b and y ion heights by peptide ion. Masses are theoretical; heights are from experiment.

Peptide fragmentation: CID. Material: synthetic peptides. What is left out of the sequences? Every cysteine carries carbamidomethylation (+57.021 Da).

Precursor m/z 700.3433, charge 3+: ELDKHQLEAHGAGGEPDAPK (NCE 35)
243.134	13	b2
244.166	210	y2
264.145	4	y5(2+)
312.161	4	b5(2+)
315.203	280	y3
357.177	8	y7(2+)
358.161	16	b3
376.190	5	b6(2+)
421.206	4	y9(2+)
430.230	8	y4
432.732	9	b7(2+)
486.256	31	b4
497.254	20	b8(2+)
518.246	187	y11(2+)
527.282	348	y5
553.765	376	y12(2+)
601.302	258	b10(2+)
618.286	77	y13(2+)
623.315	10	b5
629.812	60	b11(2+)
656.325	318	y6
665.331	158	b12(2+)
674.828	171	y14(2+)
693.842	13	b13(2+)
713.346	90	y7
722.352	38	b14(2+)
751.373	51	b6
770.368	303	y8
786.874	277	b15(2+)
807.387	999	y16(2+)
835.400	24	b16(2+)
841.405	181	y9
864.457	55	b7
871.434	108	y17(2+)
892.914	460	b17(2+)
898.427	659	y10
928.948	444	y18(2+)
976.958	101	b19(2+)
993.500	122	b8
1035.485	60	y11
1064.537	69	b9
1106.522	25	y12
1201.596	12	b10
1235.565	13	y13
1258.617	5	b11
1329.655	3	b12
1348.649	14	y14
1386.676	1	b13
1443.698	1	b14
1476.708	3	y15
1572.740	3	b15
1613.767	2	y16

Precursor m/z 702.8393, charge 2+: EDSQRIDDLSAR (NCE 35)
245.077	3	b2
246.156	13	y2
332.109	3	b3
333.188	17	y3
338.667	1	y6(2+)
395.209	1	y7(2+)
446.272	918	y4
460.167	11	b4
473.259	17	y8(2+)
537.289	13	y9(2+)
561.299	360	y5
580.805	999	y10(2+)
616.269	31	b5
638.318	237	y11(2+)
676.326	74	y6
729.353	24	b6
789.410	91	y7
844.380	318	b7
945.511	1	y8
959.406	822	b8
1072.491	18	b9
1073.570	11	y9
1159.523	12	b10
1160.602	11	y10
1230.560	46	b11

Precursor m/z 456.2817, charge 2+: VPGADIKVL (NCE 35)
132.102	13	y1
197.128	29	b2
231.170	25	y2
236.678	1	y4(2+)
254.150	1	b3
294.192	1	y5(2+)
325.187	12	b4
341.200	54	b7(2+)
358.221	28	y7(2+)
390.734	211	b8(2+)
406.747	999	y8(2+)
440.214	11	b5
472.349	8	y4
553.298	1	b6
587.376	34	y5
658.413	1	y6
681.393	69	b7
715.435	83	y7
780.461	112	b8
812.488	35	y8

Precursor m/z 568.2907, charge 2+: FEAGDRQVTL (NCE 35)
233.150	465	y2
277.118	368	b2
332.218	22	y3
338.656	3	b6(2+)
348.155	79	b3
366.206	1	y6(2+)
402.685	19	b7(2+)
405.177	15	b4
430.235	91	y8(2+)
452.220	157	b8(2+)
460.277	24	y4
494.757	47	y9(2+)
502.743	999	b9(2+)
520.204	48	b5
616.378	65	y5
676.305	33	b6
731.405	33	y6
788.426	177	y7
804.363	89	b7
859.463	741	y8
903.432	927	b8
988.506	19	y9
1004.480	55	b9

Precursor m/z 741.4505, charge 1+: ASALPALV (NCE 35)
230.114	2	b3
231.170	42	y2
302.207	9	y3
343.198	21	b4
399.260	999	y4
440.250	26	b5
511.287	210	b6
512.344	74	y5
583.381	50	y6
624.372	919	b7
670.413	4	y7

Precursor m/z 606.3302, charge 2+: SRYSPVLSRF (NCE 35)
244.140	50	b2
296.148	21	b5(2+)
311.190	3	y5(2+)
322.187	15	y2
345.682	2	b6(2+)
359.716	9	y6(2+)
402.224	7	b7(2+)
403.232	6	y7(2+)
407.204	21	b3
409.219	23	y3
445.740	17	b8(2+)
484.764	4	y8(2+)
494.236	20	b4
522.303	25	y4
523.791	999	b9(2+)
562.814	24	y9(2+)
591.289	112	b5
621.372	3	y5
690.357	74	b6
718.425	94	y6
803.441	77	b7
805.457	66	y7
890.473	29	b8
968.520	146	y8
1046.574	114	b9

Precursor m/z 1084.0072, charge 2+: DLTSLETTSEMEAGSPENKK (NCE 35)
330.166	39	b3
389.251	179	y3
417.198	30	b4
518.293	34	y4
530.282	55	b5
545.763	7	y10(2+)
610.285	6	y11(2+)
615.346	917	y5
653.801	56	y12(2+)
659.325	194	b6
702.378	362	y6
704.325	32	y13(2+)
754.849	80	y14(2+)
759.400	673	y7
760.372	390	b7
819.370	166	y15(2+)
830.437	999	y8
861.420	117	b8
875.912	163	y16(2+)
919.428	439	y17(2+)
948.452	61	b9
959.479	430	y9
969.952	561	y18(2+)
1010.954	95	b19(2+)
1026.494	730	y19(2+)
1090.520	214	y10
1208.535	58	b11
1219.562	375	y11
1306.594	892	y12
1337.578	112	b12
1407.642	639	y13
1408.615	541	b13
1465.636	61	b14
1508.690	936	y14
1552.668	152	b15
1637.732	462	y15
1750.816	68	y16
1778.764	21	b17
1837.848	60	y17
1892.807	9	b18
1938.896	9	y18

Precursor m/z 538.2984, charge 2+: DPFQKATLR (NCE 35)
175.119	5	y1
213.087	3	b2
288.203	4	y2
294.695	1	y5(2+)
344.177	1	b6(2+)
358.724	7	y6(2+)
360.155	10	b3
389.251	14	y3
394.701	1	b7(2+)
432.259	92	y7(2+)
451.243	1	b8(2+)
460.288	45	y4
480.785	999	y8(2+)
488.214	16	b4
588.383	51	y5
616.309	4	b5
687.346	5	b6
716.441	56	y6
788.394	2	b7
863.510	10	y7
901.478	4	b8
960.562	1	y8

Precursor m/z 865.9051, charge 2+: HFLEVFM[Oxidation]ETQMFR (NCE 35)
285.135	536	b2
322.187	119	y2
398.219	136	b3
406.192	2	y6(2+)
453.228	124	y3
479.710	15	y7(2+)
525.242	14	b8(2+)
527.261	358	b4
553.244	40	y8(2+)
581.286	136	y4
602.778	34	y9(2+)
626.330	559	b5
639.795	26	b10(2+)
667.299	32	y10(2+)
682.334	206	y5
723.841	32	y11(2+)
773.398	306	b6
797.376	128	y12(2+)
811.377	230	y6
920.433	75	b7
958.412	471	y7
1049.476	127	b8
1105.480	999	y8
1150.524	117	b9
1204.549	715	y9
1278.582	132	b10
1333.592	463	y10
1409.623	84	b11
1446.676	808	y11
1556.691	130	b12
1593.744	112	y12

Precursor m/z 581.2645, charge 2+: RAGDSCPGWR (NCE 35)
175.119	33	y1
228.146	12	b2
244.117	16	b5(2+)
285.167	17	b3
324.132	2	b6(2+)
338.155	5	y5(2+)
361.198	13	y2
381.671	3	y6(2+)
400.194	739	b4
401.169	135	b8(2+)
418.220	13	y3
439.185	3	y7(2+)
467.695	13	y8(2+)
487.226	39	b5
494.209	42	b9(2+)
503.214	20	y9(2+)
515.273	132	y4
647.257	164	b6
675.303	29	y5
744.309	25	b7
762.335	999	y6
801.331	134	b8
877.362	15	y7
934.384	50	y8
987.410	117	b9
1005.421	105	y9

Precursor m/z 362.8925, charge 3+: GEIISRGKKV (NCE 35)
118.086	23	y1
187.071	143	b2
216.152	4	y4(2+)
246.181	31	y2
294.203	20	y5(2+)
300.155	21	b3
337.719	93	y6(2+)
357.201	999	b7(2+)
374.276	5	y3
394.261	337	y7(2+)
413.239	23	b4
450.803	609	y8(2+)
485.296	200	b9(2+)
500.271	3	b5
515.324	7	y9(2+)
587.399	1	y5
656.373	2	b6
841.489	3	b8

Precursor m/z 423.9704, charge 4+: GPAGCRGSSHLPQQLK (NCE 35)
130.602	2	y2(2+)
147.113	4	y1
155.081	35	b2
226.119	12	b3
260.197	1	y2
283.140	2	b4
288.508	1	y7(3+)
300.140	2	b6(2+)
307.187	76	y5(2+)
323.144	11	b10(3+)
346.529	1	y9(3+)
360.838	41	b11(3+)
363.729	29	y6(2+)
365.537	2	y10(3+)
372.166	4	b8(2+)
388.255	5	y3
393.189	9	b12(3+)
415.682	49	b9(2+)
417.570	17	y11(3+)
432.259	2	y7(2+)
435.875	2	b13(3+)
443.171	1	b5
470.914	26	y12(3+)
475.775	22	y8(2+)
478.562	5	b14(3+)
484.212	125	b10(2+)
489.921	228	y13(3+)
513.600	999	y14(3+)
516.256	6	b15(3+)
516.314	6	y4
519.291	4	y9(2+)
540.754	32	b11(2+)
545.951	15	y15(3+)
547.801	6	y10(2+)
589.280	1	b12(2+)
599.272	2	b6
613.367	109	y5
653.309	2	b13(2+)
656.293	1	b7
705.867	2	y12(2+)
717.339	6	b14(2+)
726.451	9	y6
734.378	2	y13(2+)
743.325	1	b8
769.896	1	y14(2+)
830.357	1	b9
950.542	1	y8
967.416	1	b10
1080.500	1	b11

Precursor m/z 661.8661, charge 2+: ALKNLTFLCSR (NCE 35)
185.128	1	b2
262.151	35	y2
313.223	36	b3
321.203	13	b6(2+)
392.195	13	y6(2+)
394.737	12	b7(2+)
422.182	159	y3
427.266	133	b4
448.737	5	y7(2+)
451.279	14	b8(2+)
505.758	17	y8(2+)
531.294	19	b9(2+)
535.266	213	y4
540.350	235	b5
569.805	999	y9(2+)
626.348	95	y10(2+)
641.398	137	b6
682.334	347	y5
783.382	696	y6
788.466	80	b7
896.466	423	y7
901.551	68	b8
1010.509	865	y8
1061.581	43	b9
1138.604	67	y9
1148.613	26	b10
1251.688	1	y10

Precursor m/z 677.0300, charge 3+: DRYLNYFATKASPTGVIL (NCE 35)
245.186	63	y2
272.135	1	b2
274.645	1	b4(2+)
344.254	4	y3
401.276	4	y4
413.198	11	b6(2+)
435.199	3	b3
443.274	3	y9(2+)
486.732	27	b7(2+)
493.798	4	y10(2+)
502.324	5	y5
522.251	15	b8(2+)
529.316	10	y11(2+)
548.283	5	b4
572.775	11	b9(2+)
599.376	46	y6
602.850	76	y12(2+)
636.822	21	b10(2+)
684.382	2	y13(2+)
686.408	15	y7
715.857	146	b12(2+)
757.445	19	y8
764.383	10	b13(2+)
825.389	14	b6
843.418	68	b15(2+)
879.477	6	y16(2+)
892.952	999	b16(2+)
949.494	129	b17(2+)
972.457	9	b7
986.588	12	y10
1043.495	8	b8
1057.625	3	y11
1144.542	14	b9
1204.694	1	y12